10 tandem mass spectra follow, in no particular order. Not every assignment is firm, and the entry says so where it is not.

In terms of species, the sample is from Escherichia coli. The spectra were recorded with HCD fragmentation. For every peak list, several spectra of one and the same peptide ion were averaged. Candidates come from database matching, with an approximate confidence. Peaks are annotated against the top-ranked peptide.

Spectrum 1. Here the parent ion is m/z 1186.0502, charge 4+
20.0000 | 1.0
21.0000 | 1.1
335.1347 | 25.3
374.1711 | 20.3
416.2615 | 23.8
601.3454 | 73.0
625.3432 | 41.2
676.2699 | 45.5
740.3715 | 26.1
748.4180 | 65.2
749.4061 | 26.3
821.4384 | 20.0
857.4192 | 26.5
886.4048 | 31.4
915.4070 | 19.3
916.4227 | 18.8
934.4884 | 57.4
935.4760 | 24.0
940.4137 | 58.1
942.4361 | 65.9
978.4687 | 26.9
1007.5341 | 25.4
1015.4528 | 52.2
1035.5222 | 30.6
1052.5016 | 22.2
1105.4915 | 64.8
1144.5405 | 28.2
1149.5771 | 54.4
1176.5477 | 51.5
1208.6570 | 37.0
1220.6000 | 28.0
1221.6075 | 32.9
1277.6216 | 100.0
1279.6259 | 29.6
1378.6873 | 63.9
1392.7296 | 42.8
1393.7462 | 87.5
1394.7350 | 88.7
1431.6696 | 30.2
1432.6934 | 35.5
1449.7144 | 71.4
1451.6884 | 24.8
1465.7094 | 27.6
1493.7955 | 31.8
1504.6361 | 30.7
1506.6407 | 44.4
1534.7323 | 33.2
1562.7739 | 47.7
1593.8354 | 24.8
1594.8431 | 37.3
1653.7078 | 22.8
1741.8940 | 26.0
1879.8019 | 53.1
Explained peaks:
y4 416.2615
y6 601.3454
y7 748.4180
y8 934.4884
y9 1035.5222
y10 1149.5771
y11 1220.6000
y12 1277.6216
y13 1378.6873
y14 1449.7144
y15 1562.7739
b15 2+ 915.4070
y14-H2O 1431.6696
y14-NH3 1432.6934
b6-H2O 676.2699
b8-H2O 886.4048
b9-H2O 1015.4528
b13-H2O 1504.6361
y8 M+1 935.4760
y11 M+1 1221.6075
Candidate: QPEHSN[Deamidated]PLEC[Carbamidomethyl]DTLC[Carbamidomethyl]FM[Oxidation]GTTVVSGTAQAMVIATGANTWFGQLAGR
Estimated probability: 50%
Runners-up: QPEHSN[Deamidated]PLEC[Carbamidomethyl]DTLC[Carbamidomethyl]FMGTTVVSGTAQAM[Oxidation]VIATGANTWFGQLAGR (40%)
The fragments leave the site open.
Species: Escherichia coli

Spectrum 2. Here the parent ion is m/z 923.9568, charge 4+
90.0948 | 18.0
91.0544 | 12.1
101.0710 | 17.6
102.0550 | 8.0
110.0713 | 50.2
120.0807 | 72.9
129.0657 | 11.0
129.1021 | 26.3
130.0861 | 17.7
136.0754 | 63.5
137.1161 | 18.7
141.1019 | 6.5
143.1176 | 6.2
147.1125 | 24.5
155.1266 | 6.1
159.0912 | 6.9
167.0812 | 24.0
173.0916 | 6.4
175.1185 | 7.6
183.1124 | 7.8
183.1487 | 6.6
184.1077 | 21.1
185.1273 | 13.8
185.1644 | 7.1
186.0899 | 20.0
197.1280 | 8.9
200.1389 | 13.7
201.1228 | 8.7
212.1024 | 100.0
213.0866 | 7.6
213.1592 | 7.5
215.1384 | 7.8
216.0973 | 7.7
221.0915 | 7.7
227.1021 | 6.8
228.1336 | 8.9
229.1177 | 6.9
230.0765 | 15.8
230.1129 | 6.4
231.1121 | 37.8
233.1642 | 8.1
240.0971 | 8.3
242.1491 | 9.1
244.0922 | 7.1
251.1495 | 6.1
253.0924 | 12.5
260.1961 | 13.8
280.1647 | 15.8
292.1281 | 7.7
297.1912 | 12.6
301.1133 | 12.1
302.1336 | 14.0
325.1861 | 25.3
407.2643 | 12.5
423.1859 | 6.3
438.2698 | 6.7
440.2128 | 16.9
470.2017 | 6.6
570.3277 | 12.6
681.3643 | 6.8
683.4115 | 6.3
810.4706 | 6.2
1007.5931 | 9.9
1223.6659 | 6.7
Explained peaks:
y1 147.1125
y2 260.1961
y3 407.2643
y4 570.3277
y5 683.4115
y8 1007.5931
y10 1223.6659
b4 470.2017
y1-H2O 129.1021
y1-NH3 130.0861
a2 231.1121
internal-DNA 301.1133
internal-PNI 325.1861
internal-PNIL 438.2698
internal-PNID 440.2128
immonium E 102.0550
immonium H 110.0713
immonium F 120.0807
immonium Y 136.0754
Candidate: Q[Gln->pyro-Glu]FPNIDNAYM[Oxidation]ELGTNRADAVLHDTPNILYFIK
Estimated probability: 90%
Runners-up: none
Matched intensity: 44% | Species: Escherichia coli

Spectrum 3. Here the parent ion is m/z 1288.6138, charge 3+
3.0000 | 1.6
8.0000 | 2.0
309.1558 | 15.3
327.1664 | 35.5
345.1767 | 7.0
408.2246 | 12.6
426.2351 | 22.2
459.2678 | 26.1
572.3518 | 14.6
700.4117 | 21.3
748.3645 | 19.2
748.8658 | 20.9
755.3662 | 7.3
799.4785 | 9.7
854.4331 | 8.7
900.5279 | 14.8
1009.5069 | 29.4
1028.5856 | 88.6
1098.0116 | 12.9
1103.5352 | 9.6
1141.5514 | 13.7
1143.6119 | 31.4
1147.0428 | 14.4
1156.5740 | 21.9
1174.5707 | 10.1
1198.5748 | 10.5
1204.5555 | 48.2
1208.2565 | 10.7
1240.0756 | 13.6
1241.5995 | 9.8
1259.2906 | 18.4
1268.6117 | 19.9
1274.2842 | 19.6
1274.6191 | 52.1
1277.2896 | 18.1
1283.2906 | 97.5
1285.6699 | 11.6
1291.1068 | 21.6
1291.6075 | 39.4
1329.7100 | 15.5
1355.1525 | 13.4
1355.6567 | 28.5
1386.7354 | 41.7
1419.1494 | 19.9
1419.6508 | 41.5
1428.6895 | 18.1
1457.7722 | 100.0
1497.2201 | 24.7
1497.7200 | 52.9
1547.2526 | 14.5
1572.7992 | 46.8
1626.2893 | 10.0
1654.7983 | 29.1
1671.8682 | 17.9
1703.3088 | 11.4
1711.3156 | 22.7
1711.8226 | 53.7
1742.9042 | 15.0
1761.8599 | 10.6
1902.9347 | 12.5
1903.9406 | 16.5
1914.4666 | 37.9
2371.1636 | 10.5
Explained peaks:
y4 459.2678
y5 572.3518
y6 700.4117
y7 799.4785
y8 900.5279
y9 1028.5856
y10 1143.6119
y12 1329.7100
y13 1386.7354
y14 1457.7722
y15 1572.7992
y16 1671.8682
y17 1742.9042
y18 1902.9347
y18 M+1 1903.9406
Candidate: PTT[Phospho]VN[Deamidated]GGTVHFKGEVVN[Deamidated]AAC[Carbamidomethyl]AVDAGSVDQTVQLGQVR
Estimated probability: 40%
Runners-up: PT[Phospho]TVN[Deamidated]GGTVHFKGEVVN[Deamidated]AAC[Carbamidomethyl]AVDAGSVDQTVQLGQVR (35%); PTTVN[Deamidated]GGT[Phospho]VHFKGEVVN[Deamidated]AAC[Carbamidomethyl]AVDAGSVDQTVQLGQVR (15%)
The fragments leave the site open.

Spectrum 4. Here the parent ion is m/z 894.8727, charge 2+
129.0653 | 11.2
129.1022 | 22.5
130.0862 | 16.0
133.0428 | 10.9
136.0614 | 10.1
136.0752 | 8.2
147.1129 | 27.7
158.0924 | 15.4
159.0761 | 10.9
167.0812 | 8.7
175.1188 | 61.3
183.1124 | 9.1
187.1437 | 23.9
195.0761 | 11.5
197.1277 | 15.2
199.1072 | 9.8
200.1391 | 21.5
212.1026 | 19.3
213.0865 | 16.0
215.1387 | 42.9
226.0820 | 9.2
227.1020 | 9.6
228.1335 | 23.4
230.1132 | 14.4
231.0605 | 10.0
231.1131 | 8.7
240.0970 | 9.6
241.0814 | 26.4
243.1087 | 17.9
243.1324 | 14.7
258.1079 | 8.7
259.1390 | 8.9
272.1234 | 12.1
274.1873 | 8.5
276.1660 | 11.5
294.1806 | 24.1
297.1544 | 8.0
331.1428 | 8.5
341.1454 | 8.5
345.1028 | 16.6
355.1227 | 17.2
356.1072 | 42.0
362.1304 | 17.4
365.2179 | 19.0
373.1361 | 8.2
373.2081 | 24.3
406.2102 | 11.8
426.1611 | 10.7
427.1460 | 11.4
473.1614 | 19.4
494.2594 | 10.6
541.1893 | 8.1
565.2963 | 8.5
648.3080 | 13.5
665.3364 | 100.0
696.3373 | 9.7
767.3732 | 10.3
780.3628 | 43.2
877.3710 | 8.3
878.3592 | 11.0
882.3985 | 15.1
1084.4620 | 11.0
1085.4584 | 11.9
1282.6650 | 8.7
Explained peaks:
y1 147.1129
y2 294.1806
y3 365.2179
y4 494.2594
y5 565.2963
y6 696.3373
y7 767.3732
y8 882.3985
y10 1084.4620
b2 258.1079
b3 373.1361
y1-H2O 129.1022
y1-NH3 130.0862
y2-H2O 276.1660
b2-H2O 240.0970
b2-NH3 241.0814
b3-H2O 355.1227
b3-NH3 356.1072
b4-H2O 426.1611
b4-NH3 427.1460
b5-NH3 541.1893
a2 230.1132
internal-AEA 272.1234
y10 M+1 1085.4584
Candidate: QEDANFSN[Deamidated]N[Deamidated]AMAEAFK
Estimated probability: 90%
Runners-up: QEDAN[Deamidated]FSNN[Deamidated]AMAEAFK (10%)
The fragments leave the site open.
Matched intensity: 34% | Species: Escherichia coli

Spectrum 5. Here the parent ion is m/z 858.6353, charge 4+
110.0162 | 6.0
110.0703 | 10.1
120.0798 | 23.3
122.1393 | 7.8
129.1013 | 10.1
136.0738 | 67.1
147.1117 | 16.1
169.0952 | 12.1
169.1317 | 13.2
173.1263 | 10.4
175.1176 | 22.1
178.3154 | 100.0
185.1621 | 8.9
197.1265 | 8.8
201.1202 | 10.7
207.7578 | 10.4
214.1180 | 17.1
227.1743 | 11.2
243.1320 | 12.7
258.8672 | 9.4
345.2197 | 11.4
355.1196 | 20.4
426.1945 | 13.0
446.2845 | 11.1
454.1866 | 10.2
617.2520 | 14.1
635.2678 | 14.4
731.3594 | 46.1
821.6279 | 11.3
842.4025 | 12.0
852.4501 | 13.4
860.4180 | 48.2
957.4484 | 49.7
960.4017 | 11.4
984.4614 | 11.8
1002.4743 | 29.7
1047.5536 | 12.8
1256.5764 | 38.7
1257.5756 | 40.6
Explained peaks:
y1 175.1176
y3 345.2197
y7 731.3594
y9 957.4484
y12 1256.5764
b3 355.1196
b4 454.1866
b5 617.2520
a4 426.1945
internal-PA 169.0952
internal-NV 214.1180
immonium H 110.0703
immonium Y 136.0738
y12 M+1 1257.5756
Candidate: Q[Gln->pyro-Glu]ENVYYYITTLNENYHM[Oxidation]PAMPEGAEEGIR
Estimated probability: 85%
Runners-up: none
Matched intensity: 46% | Species: Escherichia coli

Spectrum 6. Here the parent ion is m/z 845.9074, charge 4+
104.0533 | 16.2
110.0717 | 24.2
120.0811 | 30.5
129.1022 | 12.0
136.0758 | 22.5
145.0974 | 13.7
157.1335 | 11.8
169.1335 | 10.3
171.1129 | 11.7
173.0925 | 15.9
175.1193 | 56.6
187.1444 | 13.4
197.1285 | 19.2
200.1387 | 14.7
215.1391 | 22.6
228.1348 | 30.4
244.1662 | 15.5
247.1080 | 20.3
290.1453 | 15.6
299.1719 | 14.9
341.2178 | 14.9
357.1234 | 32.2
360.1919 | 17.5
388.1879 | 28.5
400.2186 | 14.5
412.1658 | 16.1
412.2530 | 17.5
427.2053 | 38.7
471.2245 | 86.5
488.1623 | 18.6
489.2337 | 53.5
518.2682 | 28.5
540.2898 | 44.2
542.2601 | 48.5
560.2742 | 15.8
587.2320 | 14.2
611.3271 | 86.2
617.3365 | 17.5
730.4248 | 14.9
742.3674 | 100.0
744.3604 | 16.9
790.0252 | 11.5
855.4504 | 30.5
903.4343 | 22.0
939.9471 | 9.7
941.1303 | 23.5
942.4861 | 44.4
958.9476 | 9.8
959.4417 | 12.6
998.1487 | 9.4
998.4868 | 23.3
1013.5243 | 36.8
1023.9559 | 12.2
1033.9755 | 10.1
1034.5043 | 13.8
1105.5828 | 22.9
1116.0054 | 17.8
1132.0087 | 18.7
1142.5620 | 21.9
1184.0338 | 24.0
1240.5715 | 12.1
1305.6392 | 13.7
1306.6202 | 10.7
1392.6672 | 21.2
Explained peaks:
y1 175.1193
y2 290.1453
y3 427.2053
y4 540.2898
y5 611.3271
y6 742.3674
y7 855.4504
y8 942.4861
y9 1013.5243
y10 1142.5620
y11 1305.6392
y12 1392.6672
y17 2+ 1033.9755
y19 2+ 1184.0338
y20 2+ 1240.5715
y22 3+ 903.4343
y23 3+ 941.1303
y25 3+ 998.4868
b3 388.1879
b4 489.2337
b5 560.2742
b19 3+ 790.0252
y16-H2O 2+ 959.4417
b4-H2O 471.2245
b5-H2O 542.2601
a2 247.1080
a3 360.1919
internal-TA-CO 145.0974
internal-TA 173.0925
internal-IT-CO 187.1444
internal-IT-H2O 197.1285
internal-IT 215.1391
immonium M 104.0533
immonium H 110.0717
immonium Y 136.0758
Candidate: Q[Gln->pyro-Glu]YITALN[Deamidated]IIHYMHDKYSYEASLMALHDR
Estimated probability: 99%
Runners-up: none
Matched intensity: 69% | Species: Escherichia coli

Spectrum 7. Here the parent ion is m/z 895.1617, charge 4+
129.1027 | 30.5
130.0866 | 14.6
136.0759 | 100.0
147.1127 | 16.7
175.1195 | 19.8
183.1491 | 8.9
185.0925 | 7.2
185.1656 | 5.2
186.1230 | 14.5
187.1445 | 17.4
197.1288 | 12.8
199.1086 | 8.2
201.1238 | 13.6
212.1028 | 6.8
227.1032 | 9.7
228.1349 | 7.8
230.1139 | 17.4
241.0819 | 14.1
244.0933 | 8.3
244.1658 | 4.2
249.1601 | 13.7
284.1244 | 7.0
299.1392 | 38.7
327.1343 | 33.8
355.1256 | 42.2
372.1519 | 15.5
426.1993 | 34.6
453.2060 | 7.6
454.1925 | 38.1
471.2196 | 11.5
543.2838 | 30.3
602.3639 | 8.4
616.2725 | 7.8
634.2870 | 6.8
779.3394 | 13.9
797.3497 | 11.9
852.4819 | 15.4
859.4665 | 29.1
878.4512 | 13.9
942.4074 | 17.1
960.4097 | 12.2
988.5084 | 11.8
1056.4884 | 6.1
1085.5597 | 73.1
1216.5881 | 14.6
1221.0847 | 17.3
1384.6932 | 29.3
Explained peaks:
y1 147.1127
y5 602.3639
y8 859.4665
y9 988.5084
y10 1085.5597
y10 2+ 543.2838
y11 1216.5881
y13 1384.6932
b3 372.1519
b4 471.2196
b5 634.2870
b6 797.3497
b7 960.4097
y1-H2O 129.1027
y1-NH3 130.0866
b2-NH3 241.0819
b3-NH3 355.1256
b4-H2O 453.2060
b4-NH3 454.1925
b5-H2O 616.2725
b6-H2O 779.3394
b7-H2O 942.4074
a2 230.1139
internal-PE-CO 199.1086
internal-PE 227.1032
internal-LN 228.1349
internal-EN 244.0933
internal-PEG 284.1244
internal-YY-CO 299.1392
internal-YY 327.1343
internal-VYY 426.1993
immonium Y 136.0759
Candidate: QENVYYYITTLNEN[Deamidated]YHM[Oxidation]PAMPEGAEEGIRK
Estimated probability: 45%
Runners-up: QENVYYYITTLN[Deamidated]ENYHM[Oxidation]PAMPEGAEEGIRK (40%)
The fragments leave the site open.
Species: Escherichia coli

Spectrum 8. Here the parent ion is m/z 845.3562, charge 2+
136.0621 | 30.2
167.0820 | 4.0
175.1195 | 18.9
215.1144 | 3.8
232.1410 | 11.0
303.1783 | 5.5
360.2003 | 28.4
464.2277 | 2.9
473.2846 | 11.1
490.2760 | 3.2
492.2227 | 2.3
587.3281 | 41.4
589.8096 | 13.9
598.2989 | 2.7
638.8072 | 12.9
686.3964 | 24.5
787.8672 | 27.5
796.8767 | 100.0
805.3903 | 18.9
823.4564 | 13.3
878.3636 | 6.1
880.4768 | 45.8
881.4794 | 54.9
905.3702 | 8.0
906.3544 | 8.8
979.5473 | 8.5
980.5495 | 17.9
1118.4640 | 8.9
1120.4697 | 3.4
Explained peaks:
y1 175.1195
y2 232.1410
y3 303.1783
y4 360.2003
y5 473.2846
y6 587.3281
y7 686.3964
y8 823.4564
y9 880.4768
y10 979.5473
y10 2+ 490.2760
y2-NH3 215.1144
Candidate: Q[Gln->pyro-Glu]MGN[Deamidated]S[Phospho]EVGHVNLGAGR
Estimated probability: 99%
Runners-up: none
Matched intensity: 40% | Species: Escherichia coli

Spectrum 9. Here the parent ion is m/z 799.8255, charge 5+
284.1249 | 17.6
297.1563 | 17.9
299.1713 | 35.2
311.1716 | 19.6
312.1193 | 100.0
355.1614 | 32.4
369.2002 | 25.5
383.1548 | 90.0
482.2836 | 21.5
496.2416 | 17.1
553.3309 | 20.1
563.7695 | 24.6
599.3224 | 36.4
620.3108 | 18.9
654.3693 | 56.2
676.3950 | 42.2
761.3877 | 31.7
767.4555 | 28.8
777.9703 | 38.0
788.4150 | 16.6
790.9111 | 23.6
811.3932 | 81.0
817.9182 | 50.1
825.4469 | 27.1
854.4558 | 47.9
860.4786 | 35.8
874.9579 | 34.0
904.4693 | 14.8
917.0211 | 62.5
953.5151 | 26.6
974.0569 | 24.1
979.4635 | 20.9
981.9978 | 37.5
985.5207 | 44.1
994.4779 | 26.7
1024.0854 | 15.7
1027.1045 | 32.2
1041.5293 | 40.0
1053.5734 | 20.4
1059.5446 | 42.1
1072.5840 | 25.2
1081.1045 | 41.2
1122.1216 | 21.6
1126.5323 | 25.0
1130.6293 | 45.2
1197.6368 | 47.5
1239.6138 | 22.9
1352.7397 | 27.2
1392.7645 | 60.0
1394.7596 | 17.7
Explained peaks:
y3 369.2002
y4 482.2836
y5 553.3309
y6 654.3693
y7 767.4555
y8 3+ 299.1713
y10 1053.5734
y13 1392.7645
y16 2+ 860.4786
y17 2+ 917.0211
y19 2+ 1024.0854
y20 2+ 1081.1045
y21 2+ 1130.6293
b3 312.1193
b4 383.1548
b5 496.2416
y20-NH3 2+ 1072.5840
y21-NH3 2+ 1122.1216
a3 284.1249
a4 355.1614
Candidate: Q[Gln->pyro-Glu]EAALGAGAAHSEALN[Deamidated]FIVNTILAQKPELSAQLTAIGHR
Estimated probability: 85%
Runners-up: Q[Gln->pyro-Glu]EAALGAGAAHSEALNFIVN[Deamidated]TILAQKPELSAQLTAIGHR (5%)
The fragments leave the site open.
Matched intensity: 45% | Species: Escherichia coli

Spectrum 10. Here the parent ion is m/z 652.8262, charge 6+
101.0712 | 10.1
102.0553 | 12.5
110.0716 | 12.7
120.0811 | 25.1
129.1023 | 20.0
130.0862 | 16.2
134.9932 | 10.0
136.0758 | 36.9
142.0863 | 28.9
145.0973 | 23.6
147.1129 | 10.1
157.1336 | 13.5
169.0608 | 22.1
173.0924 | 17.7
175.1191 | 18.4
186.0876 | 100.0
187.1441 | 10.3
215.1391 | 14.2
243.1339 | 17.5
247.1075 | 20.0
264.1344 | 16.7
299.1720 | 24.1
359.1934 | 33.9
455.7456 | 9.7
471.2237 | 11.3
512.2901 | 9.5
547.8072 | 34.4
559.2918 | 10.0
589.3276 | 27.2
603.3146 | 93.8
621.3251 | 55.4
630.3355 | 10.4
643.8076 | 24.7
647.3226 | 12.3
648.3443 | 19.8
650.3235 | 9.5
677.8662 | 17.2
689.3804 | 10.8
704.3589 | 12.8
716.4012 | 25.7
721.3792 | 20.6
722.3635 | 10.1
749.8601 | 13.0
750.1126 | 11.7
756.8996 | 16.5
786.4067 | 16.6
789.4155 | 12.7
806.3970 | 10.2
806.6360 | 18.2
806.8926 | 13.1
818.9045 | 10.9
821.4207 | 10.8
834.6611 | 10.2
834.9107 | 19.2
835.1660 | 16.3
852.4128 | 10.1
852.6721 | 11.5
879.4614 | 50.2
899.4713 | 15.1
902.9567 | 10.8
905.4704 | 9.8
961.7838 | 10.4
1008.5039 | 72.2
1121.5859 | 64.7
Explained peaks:
y1 175.1191
y7 2+ 455.7456
y8 2+ 512.2901
y9 2+ 547.8072
y10 2+ 621.3251
y11 2+ 677.8662
y12 2+ 721.3792
y13 2+ 756.8996
y14 2+ 821.4207
y15 2+ 902.9567
y10-CH4SO 2+ 589.3276
y12-CH4SO 2+ 689.3804
y14-CH4SO 2+ 789.4155
b5-H2O 559.2918
b7-H2O 786.4067
a1 101.0712
a2 264.1344
internal-ALN 299.1720
immonium E 102.0553
immonium H 110.0716
immonium Y 136.0758
Candidate: QYITALNIIHYM[Oxidation]HDKYSYEASLM[Oxidation]ALHDRDVIR
Estimated probability: 90%
Runners-up: none
Matched intensity: 29% | Species: Escherichia coli